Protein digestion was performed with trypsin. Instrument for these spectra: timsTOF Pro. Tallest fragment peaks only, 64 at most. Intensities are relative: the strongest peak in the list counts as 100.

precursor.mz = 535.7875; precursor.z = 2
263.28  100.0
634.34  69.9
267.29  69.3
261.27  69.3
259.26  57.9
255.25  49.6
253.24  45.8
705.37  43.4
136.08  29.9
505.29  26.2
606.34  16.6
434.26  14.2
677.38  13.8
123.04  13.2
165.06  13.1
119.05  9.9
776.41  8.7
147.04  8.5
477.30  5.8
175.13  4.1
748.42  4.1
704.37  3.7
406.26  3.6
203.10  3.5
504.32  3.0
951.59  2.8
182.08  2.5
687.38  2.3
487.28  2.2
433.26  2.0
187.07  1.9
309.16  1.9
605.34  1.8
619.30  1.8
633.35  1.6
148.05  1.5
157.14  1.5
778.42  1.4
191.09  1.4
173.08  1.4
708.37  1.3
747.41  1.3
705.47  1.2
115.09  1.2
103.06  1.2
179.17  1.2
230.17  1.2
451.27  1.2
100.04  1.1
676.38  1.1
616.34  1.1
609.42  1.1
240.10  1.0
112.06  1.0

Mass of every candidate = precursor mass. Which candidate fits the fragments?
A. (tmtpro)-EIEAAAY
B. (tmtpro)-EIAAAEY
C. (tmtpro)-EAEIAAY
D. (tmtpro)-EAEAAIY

Answer: D, (tmtpro)-EAEAAIY. Matched fragment ions of the b and y series: 3 for A, 2 for B, 4 for C and 6 for D.

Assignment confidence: 0.95
What each peak is:
  634.34 b3
  705.37 b4
  136.08 imm. Y
  505.29 b2
  606.34 a3
  434.26 b1
  677.38 a4
  776.41 b5
  477.30 a2
  748.42 a5
  406.26 a1
  182.08 y1
  487.28 b2-18